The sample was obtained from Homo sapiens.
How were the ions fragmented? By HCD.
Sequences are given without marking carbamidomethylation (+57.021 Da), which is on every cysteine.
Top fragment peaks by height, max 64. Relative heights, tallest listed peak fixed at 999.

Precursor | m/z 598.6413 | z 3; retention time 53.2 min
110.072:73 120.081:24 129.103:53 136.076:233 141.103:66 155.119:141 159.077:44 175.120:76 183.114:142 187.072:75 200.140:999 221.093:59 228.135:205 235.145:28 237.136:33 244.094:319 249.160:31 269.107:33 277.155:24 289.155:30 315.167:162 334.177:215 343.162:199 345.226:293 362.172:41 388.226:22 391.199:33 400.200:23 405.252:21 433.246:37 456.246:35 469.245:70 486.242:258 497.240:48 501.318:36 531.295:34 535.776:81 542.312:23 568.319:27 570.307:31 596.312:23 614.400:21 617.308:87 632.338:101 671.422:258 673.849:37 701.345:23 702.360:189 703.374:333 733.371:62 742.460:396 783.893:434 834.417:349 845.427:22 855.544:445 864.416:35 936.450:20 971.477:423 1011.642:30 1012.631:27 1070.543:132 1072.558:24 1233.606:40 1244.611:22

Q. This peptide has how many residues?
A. Residues: 16.

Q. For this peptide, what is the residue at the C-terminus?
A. Residue: arginine (R).

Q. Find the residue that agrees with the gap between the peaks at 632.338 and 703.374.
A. Measured gap 71.036 versus residue mass 71.037: a match to alanine (A).

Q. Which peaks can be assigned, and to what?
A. y1 +R 175.120, y3 +GL 345.226, y5 +AD 531.295, y6 +T 632.338, y7 +A 703.374, y8 +M 834.417, y9 +H 971.477, y9(2+) 486.242, y10 +V 1070.543, y10(2+) 535.776, y11 +Y 1233.606, y11(2+) 617.308, y12(2+) +L 673.849, y13(2+) +G 702.360, y14(2+) +Y 783.893, b2 +NI 228.135, b3 +Y 391.199, a2 200.140, internal AD-28 159.077, internal AD 187.072, internal YG 221.093, internal VH 237.136, internal ADG 244.094, internal IY-28 249.160, internal HM 269.107, internal IY 277.155, internal IYG 334.177, internal YVH 400.200, internal GLYV 433.246, internal YGLY 497.240, imm H 110.072, imm Y 136.076

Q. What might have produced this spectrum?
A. NIYGLYVHMATADGLR
How sure: very strong
Lower-ranked matches: none found

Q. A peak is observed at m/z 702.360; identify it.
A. The peak at m/z 702.360 belongs to y13(2+), i.e. the last 13 residues (GLYVHMATADGLR), charge 2+.